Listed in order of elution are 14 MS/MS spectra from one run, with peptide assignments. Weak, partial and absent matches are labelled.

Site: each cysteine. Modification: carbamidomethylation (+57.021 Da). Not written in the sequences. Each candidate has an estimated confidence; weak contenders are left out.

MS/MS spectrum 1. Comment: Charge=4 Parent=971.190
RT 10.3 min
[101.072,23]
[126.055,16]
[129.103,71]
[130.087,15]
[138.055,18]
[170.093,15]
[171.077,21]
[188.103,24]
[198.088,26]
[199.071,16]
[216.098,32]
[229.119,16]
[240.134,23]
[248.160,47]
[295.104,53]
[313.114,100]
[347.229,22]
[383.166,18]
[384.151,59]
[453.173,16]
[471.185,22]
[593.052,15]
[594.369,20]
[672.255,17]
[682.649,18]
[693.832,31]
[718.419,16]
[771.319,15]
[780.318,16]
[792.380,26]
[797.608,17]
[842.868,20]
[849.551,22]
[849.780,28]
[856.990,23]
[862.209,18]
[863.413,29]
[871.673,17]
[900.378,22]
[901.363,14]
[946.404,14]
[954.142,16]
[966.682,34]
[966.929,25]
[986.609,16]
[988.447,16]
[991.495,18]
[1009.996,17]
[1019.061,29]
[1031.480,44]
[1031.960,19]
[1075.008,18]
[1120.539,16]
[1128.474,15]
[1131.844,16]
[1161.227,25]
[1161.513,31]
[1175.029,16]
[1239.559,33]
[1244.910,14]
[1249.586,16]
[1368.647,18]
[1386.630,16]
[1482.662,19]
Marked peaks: 248.160: y2+ +TK | 347.229: y3+ +V | 792.380: y7+ | 863.413: y8+ +A | 991.495: y9+ +K | 1120.539: y10+ +E | 1249.586: y11+ +E | 1386.630: y12+ +H | 693.832: y12++ | 1031.480: y18++ | 1175.029: y21++ +TSV | 1239.559: y22++ +E | 988.447: y26+++ | 1131.844: y30+++ | 216.098: b2+ +QS | 129.103: y1-H2O+ | 130.087: y1-NH3+ | 1368.647: y12-H2O+ | 198.088: b2-H2O+ | 199.071: b2-NH3+ | 313.114: b3-NH3+ | 383.166: b4-H2O+ | 384.151: b4-NH3+ | 471.185: b5-NH3+ | 672.255: b7-H2O+ | 771.319: b8-H2O+ | 900.378: b9-H2O+ | 901.363: b9-NH3+ | 1128.474: b11-H2O+ | 101.072: a1+ | 188.103: a2+ | 966.682: p-NH3++++ | 229.119: int. VE | 966.929: p-NH3++++ isotope
Peptide matches:
- QSNASSDVEVEEKETSVSKEDTDHEEKASNEDVTK at M+1 (high, 90%)
Explained intensity: 60%

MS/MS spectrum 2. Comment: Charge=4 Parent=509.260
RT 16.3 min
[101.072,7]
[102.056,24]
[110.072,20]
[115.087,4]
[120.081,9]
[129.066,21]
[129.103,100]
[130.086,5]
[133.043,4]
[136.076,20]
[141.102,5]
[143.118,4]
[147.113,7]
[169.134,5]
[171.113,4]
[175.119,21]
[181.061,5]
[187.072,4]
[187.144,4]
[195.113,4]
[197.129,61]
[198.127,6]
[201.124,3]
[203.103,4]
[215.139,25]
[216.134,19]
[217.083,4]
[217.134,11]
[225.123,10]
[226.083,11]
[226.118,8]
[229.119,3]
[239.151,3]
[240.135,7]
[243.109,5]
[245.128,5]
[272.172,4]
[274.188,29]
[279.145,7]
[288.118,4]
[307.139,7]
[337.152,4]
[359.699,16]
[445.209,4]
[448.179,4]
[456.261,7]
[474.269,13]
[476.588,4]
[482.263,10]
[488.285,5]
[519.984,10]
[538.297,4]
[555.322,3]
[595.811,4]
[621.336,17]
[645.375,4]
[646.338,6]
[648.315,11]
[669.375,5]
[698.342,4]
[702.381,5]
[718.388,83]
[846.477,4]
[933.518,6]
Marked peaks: 175.119: y1+ +R | 274.188: y2+ +V | 474.269: y4+ +AE | 621.336: y5+ +F | 718.388: y6+ +P | 359.699: y6++ | 846.477: y7+ +K | 933.518: y8+ +S | 538.297: y10++ +AA | 595.811: y11++ +D | 646.338: y12++ +T | 456.261: y4-H2O+ | 225.123: b2-H2O+ | 698.342: b13-H2O++ | 102.056: a1+ | 215.139: a2+ | 288.118: int. TDA | 445.209: int. PFAE | 101.072: imm Q | 120.081: imm F
Peptide matches:
- EIEN[Deamidated]QKTDAASKPFAEVR (low, 60%)
- EIENQ[Deamidated]KTDAASKPFAEVR (very low, 35%)
The fragments leave the site open.

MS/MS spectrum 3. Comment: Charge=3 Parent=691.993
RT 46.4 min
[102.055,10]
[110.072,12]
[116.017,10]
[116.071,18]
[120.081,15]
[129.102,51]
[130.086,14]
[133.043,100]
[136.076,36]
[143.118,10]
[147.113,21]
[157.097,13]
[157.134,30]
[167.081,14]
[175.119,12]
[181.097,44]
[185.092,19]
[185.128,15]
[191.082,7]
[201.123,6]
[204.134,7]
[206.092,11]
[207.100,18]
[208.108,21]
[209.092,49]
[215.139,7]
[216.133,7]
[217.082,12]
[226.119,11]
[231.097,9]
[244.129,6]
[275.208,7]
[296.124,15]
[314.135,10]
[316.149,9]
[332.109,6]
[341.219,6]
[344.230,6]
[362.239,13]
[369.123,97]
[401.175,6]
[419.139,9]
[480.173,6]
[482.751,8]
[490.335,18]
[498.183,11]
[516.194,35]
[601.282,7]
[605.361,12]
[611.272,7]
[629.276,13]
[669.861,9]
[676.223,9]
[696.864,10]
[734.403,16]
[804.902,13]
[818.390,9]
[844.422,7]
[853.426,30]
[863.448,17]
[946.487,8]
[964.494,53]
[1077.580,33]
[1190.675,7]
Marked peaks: 147.113: y1+ +K | 275.208: y2+ +K | 362.239: y3+ +S | 490.335: y4+ +K | 605.361: y5+ +D | 734.403: y6+ +E | 863.448: y7+ +E | 964.494: y8+ +T | 482.751: y8++ | 1077.580: y9+ +I | 696.864: y12++ +SDI | 804.902: y14++ +SE | 853.426: y15++ +P | 209.092: b2+ +[Gln->pyro-Glu]-QP | 369.123: b3+ +C | 129.102: y1-H2O+ | 130.086: y1-NH3+ | 344.230: y3-H2O+ | 946.487: y8-H2O+ | 844.422: y15-H2O++ | 191.082: b2-H2O+ | 181.097: a2+ | 157.097: int. PS-CO | 167.081: int. PS-H2O | 185.092: int. PS | 215.139: int. IT | 216.133: int. KS | 217.082: int. SE | 231.097: int. TE | 244.129: int. DK | 296.124: int. PSE-H2O | 314.135: int. PSE | 316.149: int. SDI | 332.109: int. ESD | 419.139: int. SESD | 516.194: int. PSESD | 629.276: int. PSESDI | 102.055: imm E | 133.043: imm C(cam)
Peptide matches:
- [Gln->pyro-Glu]-QPCPSESDIITEEDKSKK (very high, 99%)
Explained intensity: 73%

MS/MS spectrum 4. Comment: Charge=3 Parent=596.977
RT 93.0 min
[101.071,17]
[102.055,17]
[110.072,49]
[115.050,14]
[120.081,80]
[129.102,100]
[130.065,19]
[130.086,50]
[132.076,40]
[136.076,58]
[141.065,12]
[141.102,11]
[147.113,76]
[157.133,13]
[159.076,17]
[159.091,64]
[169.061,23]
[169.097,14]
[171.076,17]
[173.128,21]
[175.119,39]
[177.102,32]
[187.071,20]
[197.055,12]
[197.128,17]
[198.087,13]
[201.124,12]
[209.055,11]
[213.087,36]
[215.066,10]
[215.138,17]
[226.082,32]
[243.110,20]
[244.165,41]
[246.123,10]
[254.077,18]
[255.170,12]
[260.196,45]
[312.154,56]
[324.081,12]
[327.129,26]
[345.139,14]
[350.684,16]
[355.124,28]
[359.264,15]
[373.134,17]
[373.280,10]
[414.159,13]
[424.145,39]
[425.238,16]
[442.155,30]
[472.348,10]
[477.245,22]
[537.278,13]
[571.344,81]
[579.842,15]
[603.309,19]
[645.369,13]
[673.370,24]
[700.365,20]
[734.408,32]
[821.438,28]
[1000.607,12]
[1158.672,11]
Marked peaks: 147.113: y1+ +K | 260.196: y2+ +L | 373.280: y3+ +I | 472.348: y4+ +V | 1000.607: y9+ | 1158.672: y11+ +GT | 579.842: y11++ | 243.110: b2+ +NQ | 129.102: y1-H2O+ | 130.086: y1-NH3+ | 226.082: b2-NH3+ | 345.139: int. GTGE | 101.071: imm Q | 102.055: imm E | 159.091: imm W
Peptide matches:
- NQN[Deamidated]SWGTGEDVKVILK (high, 85%)
Explained intensity: 29%

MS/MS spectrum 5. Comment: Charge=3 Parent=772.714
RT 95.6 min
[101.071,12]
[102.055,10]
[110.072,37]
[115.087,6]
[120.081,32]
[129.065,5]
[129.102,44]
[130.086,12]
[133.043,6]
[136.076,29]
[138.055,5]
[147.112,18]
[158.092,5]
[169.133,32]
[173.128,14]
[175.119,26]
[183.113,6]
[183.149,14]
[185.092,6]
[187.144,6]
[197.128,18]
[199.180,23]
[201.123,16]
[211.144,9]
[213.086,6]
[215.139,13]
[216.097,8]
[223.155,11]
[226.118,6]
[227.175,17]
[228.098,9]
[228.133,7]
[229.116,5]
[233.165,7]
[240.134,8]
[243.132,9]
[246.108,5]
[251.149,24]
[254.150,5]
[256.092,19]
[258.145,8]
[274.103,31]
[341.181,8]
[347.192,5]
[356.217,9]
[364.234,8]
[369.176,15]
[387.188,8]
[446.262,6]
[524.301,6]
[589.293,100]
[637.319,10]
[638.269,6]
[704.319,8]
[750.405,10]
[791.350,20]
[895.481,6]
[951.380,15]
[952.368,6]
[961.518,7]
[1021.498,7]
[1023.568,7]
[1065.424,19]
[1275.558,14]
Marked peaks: 175.119: y1+ +R | 589.293: y5+ | 704.319: y6+ +D | 791.350: y7+ +S | 951.380: y8+ +C | 1065.424: y9+ +N | 1275.558: y11+ +PL | 274.103: b3+ +DGT | 387.188: b4+ +I | 750.405: b7+ +IHL | 158.092: y1-NH3+ | 256.092: b3-H2O+ | 369.176: b4-H2O+ | 1023.568: b9-H2O+ | 246.108: a3+ | 183.149: int. PL-CO | 185.092: int. DP-CO | 187.144: int. TI-CO | 197.128: int. TI-H2O | 199.180: int. II-CO | 211.144: int. PL | 213.086: int. DP | 215.139: int. TI | 223.155: int. IH-CO | 227.175: int. II | 228.133: int. LN | 251.149: int. IH | 364.234: int. IIH | 102.055: imm E | 110.072: imm H | 133.043: imm C(cam) | 136.076: imm Y
Peptide matches:
- DGTIIHLKYPLNCSDPTSER (very high, 99%)
Explained intensity: 61%

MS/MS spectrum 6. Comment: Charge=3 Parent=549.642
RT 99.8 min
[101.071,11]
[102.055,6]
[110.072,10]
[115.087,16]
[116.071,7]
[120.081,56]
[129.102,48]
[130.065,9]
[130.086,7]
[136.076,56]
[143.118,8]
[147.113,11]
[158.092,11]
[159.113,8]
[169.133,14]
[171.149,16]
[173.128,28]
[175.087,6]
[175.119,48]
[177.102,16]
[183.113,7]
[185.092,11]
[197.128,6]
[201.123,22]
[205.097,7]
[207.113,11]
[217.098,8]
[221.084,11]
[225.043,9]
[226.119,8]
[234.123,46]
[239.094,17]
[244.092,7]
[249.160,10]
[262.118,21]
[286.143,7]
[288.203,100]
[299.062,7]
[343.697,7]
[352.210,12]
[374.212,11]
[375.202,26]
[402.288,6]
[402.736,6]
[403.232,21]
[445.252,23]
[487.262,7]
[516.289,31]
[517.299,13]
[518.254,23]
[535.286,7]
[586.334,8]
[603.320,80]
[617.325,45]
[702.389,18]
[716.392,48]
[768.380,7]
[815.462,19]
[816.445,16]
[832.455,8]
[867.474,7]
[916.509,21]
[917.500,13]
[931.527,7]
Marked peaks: 175.119: y1+ +R | 288.203: y2+ +L | 403.232: y3+ +D | 518.254: y4+ +D | 617.325: y5+ +V | 716.392: y6+ +V | 815.462: y7+ +V | 916.509: y8+ +T | 535.286: b4+ | 832.455: b7+ +PVT | 931.527: b8+ +V | 158.092: y1-NH3+ | 136.076: imm Y
Peptide matches:
- KYKDPVTVVVDDLR (very high, 99%)
Explained intensity: 34%

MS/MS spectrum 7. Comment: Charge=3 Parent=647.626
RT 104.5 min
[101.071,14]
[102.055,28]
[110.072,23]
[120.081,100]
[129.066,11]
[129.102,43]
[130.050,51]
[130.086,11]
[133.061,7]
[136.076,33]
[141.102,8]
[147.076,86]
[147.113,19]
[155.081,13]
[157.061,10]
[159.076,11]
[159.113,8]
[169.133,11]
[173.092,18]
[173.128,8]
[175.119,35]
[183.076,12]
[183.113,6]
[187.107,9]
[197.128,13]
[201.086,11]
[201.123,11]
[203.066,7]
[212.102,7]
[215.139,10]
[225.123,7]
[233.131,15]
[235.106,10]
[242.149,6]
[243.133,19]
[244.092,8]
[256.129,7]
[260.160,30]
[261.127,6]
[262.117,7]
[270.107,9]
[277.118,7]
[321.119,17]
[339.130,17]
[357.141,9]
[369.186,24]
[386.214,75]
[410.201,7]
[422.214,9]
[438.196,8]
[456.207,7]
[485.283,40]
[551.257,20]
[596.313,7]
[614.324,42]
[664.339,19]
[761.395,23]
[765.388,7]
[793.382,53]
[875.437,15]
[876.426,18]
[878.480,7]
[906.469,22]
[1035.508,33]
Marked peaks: 175.119: y1+ +R | 386.214: y3+ +PN | 485.283: y4+ +V | 614.324: y5+ +E | 761.395: y6+ +F | 875.437: y7+ +N | 201.086: b2+ +EA | 369.186: y3-NH3+ | 596.313: y5-H2O+ | 183.076: b2-H2O+ | 270.107: b3-H2O+ | 357.141: b4-H2O+ | 456.207: b5-H2O+ | 102.055: a1+ | 173.092: a2+ | 101.071: imm Q | 120.081: imm F
Peptide matches:
- EASSVSDFN[Deamidated]QNFEVPNR (low, 45%)
- EASSVSDFNQ[Deamidated]NFEVPNR (very low, 25%)
- EASSVSDFNQN[Deamidated]FEVPNR (very low, 15%)
The fragments leave the site open.

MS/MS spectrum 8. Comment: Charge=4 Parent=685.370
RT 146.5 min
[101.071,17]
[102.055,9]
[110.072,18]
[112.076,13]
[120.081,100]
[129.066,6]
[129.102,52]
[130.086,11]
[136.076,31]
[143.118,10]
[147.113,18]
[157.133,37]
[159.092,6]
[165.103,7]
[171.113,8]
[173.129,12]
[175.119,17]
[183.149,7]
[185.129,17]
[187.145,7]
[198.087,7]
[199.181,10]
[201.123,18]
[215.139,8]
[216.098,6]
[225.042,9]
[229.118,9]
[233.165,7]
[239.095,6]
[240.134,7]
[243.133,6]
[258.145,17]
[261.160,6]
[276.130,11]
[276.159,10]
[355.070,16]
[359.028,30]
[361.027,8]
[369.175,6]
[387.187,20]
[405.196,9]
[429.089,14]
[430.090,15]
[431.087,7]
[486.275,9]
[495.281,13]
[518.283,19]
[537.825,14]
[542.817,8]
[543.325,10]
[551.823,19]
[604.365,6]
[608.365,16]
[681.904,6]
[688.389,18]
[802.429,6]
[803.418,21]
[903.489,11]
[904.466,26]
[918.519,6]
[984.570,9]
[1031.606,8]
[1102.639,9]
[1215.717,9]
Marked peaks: 147.113: y1+ +K | 276.159: y2+ +E | 405.196: y3+ +E | 518.283: y4+ +I | 688.389: y6+ +GI | 803.418: y7+ +N[Deamidated] | 904.466: y8+ +T | 185.129: b2+ +AI | 604.365: b6+ | 495.281: b10++ | 1102.639: b11+ +I | 551.823: b11++ | 1215.717: b12+ +L | 608.365: b12++ | 681.904: b13++ +F | 129.102: y1-H2O+ | 130.086: y1-NH3+ | 258.145: y2-H2O+ | 387.187: y3-H2O+ | 486.275: b10-H2O++ | 542.817: b11-H2O++ | 157.133: a2+ | 143.118: int. GL-CO | 171.113: int. GL | 173.129: int. SI-CO | 187.145: int. LT-CO | 198.087: int. QS-H2O | 201.123: int. SI | 215.139: int. LT | 216.098: int. QS | 233.165: int. LF-CO | 243.133: int. IE | 261.160: int. LF | 101.071: imm Q | 102.055: imm E | 110.072: imm H | 120.081: imm F
Peptide matches:
- AIKGPHLANSILFQSSGLTN[Deamidated]GIIEEK (high, 90%)
Explained intensity: 67%

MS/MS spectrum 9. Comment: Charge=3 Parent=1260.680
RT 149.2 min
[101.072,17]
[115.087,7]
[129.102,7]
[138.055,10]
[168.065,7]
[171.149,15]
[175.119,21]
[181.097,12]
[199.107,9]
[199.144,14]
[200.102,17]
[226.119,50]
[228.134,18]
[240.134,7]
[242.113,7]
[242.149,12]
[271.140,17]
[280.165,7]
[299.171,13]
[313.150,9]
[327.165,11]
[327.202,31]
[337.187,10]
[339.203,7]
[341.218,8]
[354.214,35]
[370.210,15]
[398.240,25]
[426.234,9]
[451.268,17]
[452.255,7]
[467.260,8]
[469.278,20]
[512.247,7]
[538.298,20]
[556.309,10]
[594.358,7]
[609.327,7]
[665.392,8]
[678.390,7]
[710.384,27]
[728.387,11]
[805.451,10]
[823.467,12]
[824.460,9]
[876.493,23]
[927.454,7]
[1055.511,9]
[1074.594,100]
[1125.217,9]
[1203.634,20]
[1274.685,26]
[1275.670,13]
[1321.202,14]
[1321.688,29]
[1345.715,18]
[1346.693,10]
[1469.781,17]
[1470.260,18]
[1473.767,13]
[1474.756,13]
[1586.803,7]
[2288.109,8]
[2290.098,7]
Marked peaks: 175.119: y1+ +R | 451.268: y3+ +YI | 678.390: y5+ +QV | 876.493: y7+ +PT | 1074.594: y9+ +PT | 1203.634: y10+ +E | 1274.685: y11+ +A | 1345.715: y12+ +A | 1473.767: y13+ +Q | 1321.202: y23++ | 1469.781: y26++ +PTV | 199.144: b2+ +VV | 327.202: b3+ +Q | 398.240: b4+ +A | 469.278: b5+ +A | 556.309: b6+ +S | 728.387: b8+ +AT | 452.255: b5-NH3+ | 538.298: b6-H2O+ | 710.384: b8-H2O+ | 823.467: b9-H2O+ | 824.460: b9-NH3+ | 171.149: a2+ | 181.097: int. PT-H2O | 199.107: int. PT | 200.102: int. QA | 226.119: int. PQ | 228.134: int. VQ | 242.149: int. QI | 271.140: int. QAA | 299.171: int. VQA | 313.150: int. PSQ | 327.165: int. PTQ | 354.214: int. PQK | 370.210: int. QIQ | 426.234: int. TVPQ | 101.072: imm Q
Peptide matches:
- VVQAASATLPTVPQKPSQNFQIQAAEPTPTQVYIR at M+1 (high, 85%)
Explained intensity: 74%

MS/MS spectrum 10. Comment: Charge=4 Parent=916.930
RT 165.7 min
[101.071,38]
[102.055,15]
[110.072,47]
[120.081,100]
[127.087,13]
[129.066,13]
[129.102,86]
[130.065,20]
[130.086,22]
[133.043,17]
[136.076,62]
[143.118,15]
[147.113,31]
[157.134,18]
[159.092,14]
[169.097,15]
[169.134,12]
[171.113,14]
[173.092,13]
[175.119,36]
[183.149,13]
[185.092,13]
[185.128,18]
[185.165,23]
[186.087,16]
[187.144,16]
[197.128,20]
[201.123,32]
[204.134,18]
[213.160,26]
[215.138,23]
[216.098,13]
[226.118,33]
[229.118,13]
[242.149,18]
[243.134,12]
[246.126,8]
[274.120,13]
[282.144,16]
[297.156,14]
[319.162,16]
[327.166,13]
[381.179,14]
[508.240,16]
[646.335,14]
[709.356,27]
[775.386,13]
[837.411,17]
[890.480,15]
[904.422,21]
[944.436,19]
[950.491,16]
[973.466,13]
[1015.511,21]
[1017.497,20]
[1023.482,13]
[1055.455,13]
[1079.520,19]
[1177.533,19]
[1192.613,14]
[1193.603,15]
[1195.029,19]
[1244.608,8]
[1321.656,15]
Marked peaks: 147.113: y1+ +K | 204.134: y2+ +G | 319.162: y3+ +D | 646.335: y6+ +IDV | 775.386: y7+ +E | 904.422: y8+ +E | 1017.497: y9+ +I | 1177.533: y10+ +C | 944.436: b8+ | 508.240: b9++ +A | 129.102: y1-H2O+ | 130.086: y1-NH3+ | 120.081: b2-NH3++ | 102.055: imm E | 110.072: imm H | 133.043: imm C(cam)
Peptide matches:
- RVDVEESEASSSVSISHSASATGNVCIEEIDVDGK at M+1 (high, 85%)
Explained intensity: 35%

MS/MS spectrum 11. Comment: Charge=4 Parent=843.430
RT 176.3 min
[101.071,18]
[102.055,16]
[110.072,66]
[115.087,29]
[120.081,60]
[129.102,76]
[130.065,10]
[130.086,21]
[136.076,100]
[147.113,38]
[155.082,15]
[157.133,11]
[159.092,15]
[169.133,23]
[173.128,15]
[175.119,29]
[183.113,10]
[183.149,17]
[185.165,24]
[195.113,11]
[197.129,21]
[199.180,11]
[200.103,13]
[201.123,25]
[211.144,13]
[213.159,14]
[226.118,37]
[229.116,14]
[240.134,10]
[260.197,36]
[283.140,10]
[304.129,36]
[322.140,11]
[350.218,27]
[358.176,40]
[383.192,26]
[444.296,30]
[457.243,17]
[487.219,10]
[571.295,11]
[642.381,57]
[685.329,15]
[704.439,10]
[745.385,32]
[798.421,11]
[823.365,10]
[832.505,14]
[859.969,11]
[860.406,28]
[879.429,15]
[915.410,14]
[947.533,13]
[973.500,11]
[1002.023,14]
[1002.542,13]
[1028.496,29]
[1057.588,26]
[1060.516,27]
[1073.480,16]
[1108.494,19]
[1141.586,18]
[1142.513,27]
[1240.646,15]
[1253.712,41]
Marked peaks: 147.113: y1+ +K | 260.197: y2+ +I | 642.381: y6+ | 213.159: b2+ +VL | 350.218: b3+ +H | 685.329: b6+ +YGD | 1142.513: b10+ | 129.102: y1-H2O+ | 130.086: y1-NH3+ | 185.165: a2+ | 283.140: int. PQG | 383.192: int. PVAD | 101.071: imm Q | 102.055: imm E | 110.072: imm H | 120.081: imm F | 136.076: imm Y
Peptide matches:
- VLHYGDLDDNPQGEVTFESLQEKIPVADIK at M+1 (high, 85%)
Explained intensity: 42%

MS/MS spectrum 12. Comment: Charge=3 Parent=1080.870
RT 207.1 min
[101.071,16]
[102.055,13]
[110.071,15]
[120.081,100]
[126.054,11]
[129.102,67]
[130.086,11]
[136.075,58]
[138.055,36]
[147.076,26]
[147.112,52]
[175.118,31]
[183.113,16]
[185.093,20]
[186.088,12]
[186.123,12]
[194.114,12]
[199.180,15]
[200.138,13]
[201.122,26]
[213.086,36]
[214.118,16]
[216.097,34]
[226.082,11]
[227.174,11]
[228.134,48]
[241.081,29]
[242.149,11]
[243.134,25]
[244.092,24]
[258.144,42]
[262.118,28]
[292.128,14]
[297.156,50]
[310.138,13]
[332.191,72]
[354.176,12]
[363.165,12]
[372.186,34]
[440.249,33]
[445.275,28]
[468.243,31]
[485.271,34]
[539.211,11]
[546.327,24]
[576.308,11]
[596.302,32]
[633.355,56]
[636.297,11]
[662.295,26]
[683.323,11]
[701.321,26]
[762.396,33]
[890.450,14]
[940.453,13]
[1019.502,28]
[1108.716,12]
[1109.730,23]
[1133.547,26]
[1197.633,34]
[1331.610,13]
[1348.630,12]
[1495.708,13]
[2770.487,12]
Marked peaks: 147.112: y1+ +K | 332.191: y3+ +GQ | 445.275: y4+ +L | 546.327: y5+ +T | 633.355: y6+ +S | 762.396: y7+ +E | 890.450: y8+ +Q | 1019.502: y9+ +E | 1133.547: y10+ +N | 1348.630: y12+ +NT | 1495.708: y13+ +F | 258.144: b3+ +SGL | 372.186: b4+ +N | 485.271: b5+ +L | 129.102: y1-H2O+ | 130.086: y1-NH3+ | 1331.610: y12-NH3+ | 354.176: b4-H2O+ | 468.243: b5-NH3+ | 596.302: b6-NH3+ | 183.113: int. VT-H2O | 186.088: int. GQ | 186.123: int. NV-CO | 200.138: int. LN-CO | 201.122: int. VT | 214.118: int. NV | 216.097: int. QS | 226.082: int. EN-H2O | 228.134: int. LN | 242.149: int. LQ | 243.134: int. LE | 244.092: int. EN | 262.118: int. FN | 363.165: int. SQF | 101.071: imm Q | 102.055: imm E | 120.081: imm F
Peptide matches:
- SGLNLQSQFNLENVTVFNTNEQESTLGQK at M+1 (high, 85%)
Explained intensity: 64%

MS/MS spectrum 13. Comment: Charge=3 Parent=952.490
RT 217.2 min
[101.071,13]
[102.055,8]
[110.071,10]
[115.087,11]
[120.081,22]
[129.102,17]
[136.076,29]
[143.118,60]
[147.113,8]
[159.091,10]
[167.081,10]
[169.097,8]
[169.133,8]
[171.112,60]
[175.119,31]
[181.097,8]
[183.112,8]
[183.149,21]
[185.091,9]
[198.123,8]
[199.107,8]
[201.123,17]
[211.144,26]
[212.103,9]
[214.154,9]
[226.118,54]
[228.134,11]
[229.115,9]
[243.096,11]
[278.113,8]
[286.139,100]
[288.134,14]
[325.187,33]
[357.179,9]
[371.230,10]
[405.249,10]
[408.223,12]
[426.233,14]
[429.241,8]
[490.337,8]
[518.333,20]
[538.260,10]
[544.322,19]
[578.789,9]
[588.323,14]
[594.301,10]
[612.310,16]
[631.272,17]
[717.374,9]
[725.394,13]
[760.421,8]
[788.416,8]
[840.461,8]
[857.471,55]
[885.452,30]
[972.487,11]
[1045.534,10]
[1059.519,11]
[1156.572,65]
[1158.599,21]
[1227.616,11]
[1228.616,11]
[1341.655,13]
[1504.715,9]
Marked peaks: 175.119: y1+ +R | 588.323: y4+ +YIH | 885.452: y7+ +PAE | 972.487: y8+ +S | 1059.519: y9+ +S | 1156.572: y10+ +P | 578.789: y10++ | 1227.616: y11+ +A | 1341.655: y12+ +N | 1504.715: y13+ +Y | 1228.616: y21++ | 171.112: b2+ +GL | 286.139: b3+ +D | 143.118: a2+ | 167.081: int. PS-H2O | 169.097: int. AP | 183.112: int. VT-H2O | 183.149: int. LP-CO | 185.091: int. PS | 198.123: int. PQ-CO | 201.123: int. VT | 211.144: int. LP | 226.118: int. PQ | 228.134: int. QV | 229.115: int. LD | 278.113: int. YN | 288.134: int. TW | 325.187: int. PQV | 426.233: int. PQVT | 612.310: int. PQVTW | 725.394: int. PQVTWI | 101.071: imm Q | 102.055: imm E | 110.071: imm H | 136.076: imm Y | 159.091: imm W
Peptide matches:
- GLDLPQVTWIVQYNAPSSPAEYIHR at M+1 (high, 90%)
Explained intensity: 68%

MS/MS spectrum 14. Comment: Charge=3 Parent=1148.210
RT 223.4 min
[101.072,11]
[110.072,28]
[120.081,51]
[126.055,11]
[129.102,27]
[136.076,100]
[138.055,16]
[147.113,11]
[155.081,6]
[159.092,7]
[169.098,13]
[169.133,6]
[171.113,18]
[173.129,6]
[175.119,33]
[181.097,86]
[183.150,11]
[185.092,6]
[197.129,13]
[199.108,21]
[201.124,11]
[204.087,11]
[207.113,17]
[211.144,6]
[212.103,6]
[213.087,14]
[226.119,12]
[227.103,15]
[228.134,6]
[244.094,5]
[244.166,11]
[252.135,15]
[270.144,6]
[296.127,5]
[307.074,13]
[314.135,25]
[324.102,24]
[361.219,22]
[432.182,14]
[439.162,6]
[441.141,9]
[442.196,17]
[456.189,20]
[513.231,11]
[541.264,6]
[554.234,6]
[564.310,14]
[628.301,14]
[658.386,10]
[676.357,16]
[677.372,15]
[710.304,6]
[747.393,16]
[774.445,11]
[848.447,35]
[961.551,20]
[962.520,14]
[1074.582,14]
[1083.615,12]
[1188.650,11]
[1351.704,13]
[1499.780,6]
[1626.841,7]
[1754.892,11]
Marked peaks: 175.119: y1+ +R | 361.219: y3+ +VS | 676.357: y6+ +SID | 747.393: y7+ +A | 848.447: y8+ +T | 1188.650: y11+ +NLL | 1351.704: y12+ +Y | 1626.841: y14+ +QF | 1754.892: y15+ +Q | 324.102: b2+ +YC | 314.135: int. PTD | 513.231: int. PTDQA | 101.072: imm Q | 110.072: imm H | 120.081: imm F | 136.076: imm Y
Peptide matches:
- YCPTDQAAAGTDAEHVQQFYNLLTASIDVSR at M+1 (high, 90%)
Explained intensity: 40%

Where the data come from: Organism: Homo sapiens. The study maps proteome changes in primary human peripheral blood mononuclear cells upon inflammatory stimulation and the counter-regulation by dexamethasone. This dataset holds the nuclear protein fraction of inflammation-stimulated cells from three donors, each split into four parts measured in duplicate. The sample: material: peripheral blood mononuclear cells; treatment: inflammatory stimulation; extract: nuclear proteins; method: Q Exactive LC-MS/MS. Digestion protease: trypsin. Spectra were acquired by HCD fragmentation.